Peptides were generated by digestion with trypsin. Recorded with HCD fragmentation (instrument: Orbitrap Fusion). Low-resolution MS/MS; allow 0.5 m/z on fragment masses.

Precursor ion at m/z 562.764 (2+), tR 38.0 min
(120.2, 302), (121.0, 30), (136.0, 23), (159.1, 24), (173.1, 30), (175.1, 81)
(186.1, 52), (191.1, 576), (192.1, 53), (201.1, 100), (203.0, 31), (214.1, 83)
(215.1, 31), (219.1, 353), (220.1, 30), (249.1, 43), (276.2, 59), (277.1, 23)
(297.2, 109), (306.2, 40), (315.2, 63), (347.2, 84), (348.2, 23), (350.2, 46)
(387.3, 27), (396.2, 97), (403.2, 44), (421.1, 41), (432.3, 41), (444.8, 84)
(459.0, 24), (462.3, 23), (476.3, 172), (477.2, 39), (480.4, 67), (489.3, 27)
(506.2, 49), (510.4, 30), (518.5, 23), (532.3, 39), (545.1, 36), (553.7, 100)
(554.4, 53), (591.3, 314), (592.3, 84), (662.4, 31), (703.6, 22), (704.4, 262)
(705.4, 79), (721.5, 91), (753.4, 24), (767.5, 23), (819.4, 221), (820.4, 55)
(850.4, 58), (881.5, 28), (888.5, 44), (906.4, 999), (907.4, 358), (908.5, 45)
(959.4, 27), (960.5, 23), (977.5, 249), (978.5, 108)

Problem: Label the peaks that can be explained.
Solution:
175.1 y1
276.2 y2
347.2 y3
476.3 y4
591.3 y5
704.4 y6
819.4 y7
906.4 y8
977.5 y9
489.3 y9^2+
219.1 b2
306.2 b3
421.1 b4
888.5 y8-H2O
444.8 y8-H2O^2+
959.4 y9-H2O
201.1 b2-H2O
403.2 b4-H2O
191.1 a2
553.7 p-H2O^2+
477.2 y4 isotope
592.3 y5 isotope
705.4 y6 isotope
820.4 y7 isotope
907.4 y8 isotope
978.5 y9 isotope

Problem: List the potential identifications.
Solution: FASDLDEATR 0.99

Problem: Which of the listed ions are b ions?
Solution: b2, b3 and b4.

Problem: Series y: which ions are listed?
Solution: y1, y2, y3, y4, y5, y6, y7, y8 and y9.

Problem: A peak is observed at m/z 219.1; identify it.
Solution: Peak m/z 219.1 -> b2: the first 2 residues (FA), charge 1+.